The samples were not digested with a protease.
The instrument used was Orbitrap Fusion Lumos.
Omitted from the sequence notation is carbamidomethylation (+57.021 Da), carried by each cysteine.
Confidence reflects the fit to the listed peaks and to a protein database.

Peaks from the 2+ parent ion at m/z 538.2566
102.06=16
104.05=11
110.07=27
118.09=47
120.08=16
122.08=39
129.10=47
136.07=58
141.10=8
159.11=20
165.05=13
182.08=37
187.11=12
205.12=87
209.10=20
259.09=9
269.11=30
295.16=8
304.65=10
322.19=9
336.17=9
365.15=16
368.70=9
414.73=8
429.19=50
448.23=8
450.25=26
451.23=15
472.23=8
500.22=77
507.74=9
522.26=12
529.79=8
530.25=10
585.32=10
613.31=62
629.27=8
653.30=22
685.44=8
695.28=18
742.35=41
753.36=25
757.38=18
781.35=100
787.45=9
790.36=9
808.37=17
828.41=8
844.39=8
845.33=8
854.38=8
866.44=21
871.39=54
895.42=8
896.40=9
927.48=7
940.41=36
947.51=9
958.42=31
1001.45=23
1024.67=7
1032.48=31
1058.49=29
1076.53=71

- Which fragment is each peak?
  118.09: y1 +V, 205.12: y2 +S, 429.19: b3 +YQH, 500.22: b4 +A, 613.31: b5 +I, 742.35: b6 +E, 871.39: b7 +E, 958.42: b8 +S, 187.11: y2-H2O, 895.42: y8-NH3, 854.38: b7-NH3, 940.41: b8-H2O, 472.23: a4, 585.32: a5, 322.19: int HAI, 451.23: int HAIE, 102.06: Imm-E, 110.07: Imm-H, 136.07: Imm-Y

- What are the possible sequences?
  YQHAIEESV
Conf.: high

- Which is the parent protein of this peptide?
  Eukaryotic translation initiation factor 3 subunit H (EIF3H, O15372, Homo sapiens), residues 140 to 148.

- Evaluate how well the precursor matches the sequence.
  theoretical_mz=538.2564; error=+0.4 ppm.

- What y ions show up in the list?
  y1 and y2.

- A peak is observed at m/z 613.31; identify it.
  It is b5 at m/z 613.31: the first 5 residues (YQHAI), charge 1+.